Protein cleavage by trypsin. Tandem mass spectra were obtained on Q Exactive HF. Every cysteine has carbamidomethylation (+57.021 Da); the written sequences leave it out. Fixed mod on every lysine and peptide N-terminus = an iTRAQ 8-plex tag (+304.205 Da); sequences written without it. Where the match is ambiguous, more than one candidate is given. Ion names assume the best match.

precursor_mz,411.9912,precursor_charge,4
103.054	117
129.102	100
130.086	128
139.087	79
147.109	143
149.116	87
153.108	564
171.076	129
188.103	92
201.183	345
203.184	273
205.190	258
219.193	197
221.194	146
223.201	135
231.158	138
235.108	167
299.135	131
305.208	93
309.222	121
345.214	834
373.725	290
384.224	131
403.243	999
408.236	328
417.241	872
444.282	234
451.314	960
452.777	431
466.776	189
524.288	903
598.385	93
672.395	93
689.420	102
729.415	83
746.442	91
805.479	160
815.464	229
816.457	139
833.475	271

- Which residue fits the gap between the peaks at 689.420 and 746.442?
  Observed 57.022, residue mass 57.021, matched to glycine (G).

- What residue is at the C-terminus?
  Lysine [K].

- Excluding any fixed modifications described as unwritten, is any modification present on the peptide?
  No modifications to list.

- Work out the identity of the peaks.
  451.314 y1, 598.385 y2, 231.158 b1(2+), 689.420 b3, 345.214 b3(2+), 746.442 b4, 373.725 b4(2+), 833.475 b5, 417.241 b5(2+), 466.776 b6(2+), 524.288 b7(2+), 672.395 b3-NH3, 729.415 b4-NH3, 815.464 b5-H2O, 408.236 b5-H2O(2+), 805.479 a5, 305.208 whole tag

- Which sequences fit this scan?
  {"RLDGSVDFK": 0.99}

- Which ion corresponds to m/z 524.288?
  The annotation at m/z 524.288 is b7(2+), which stands for the first 7 residues (RLDGSVD), charge 2+.

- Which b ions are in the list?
  b1, b3, b4, b5, b6 and b7.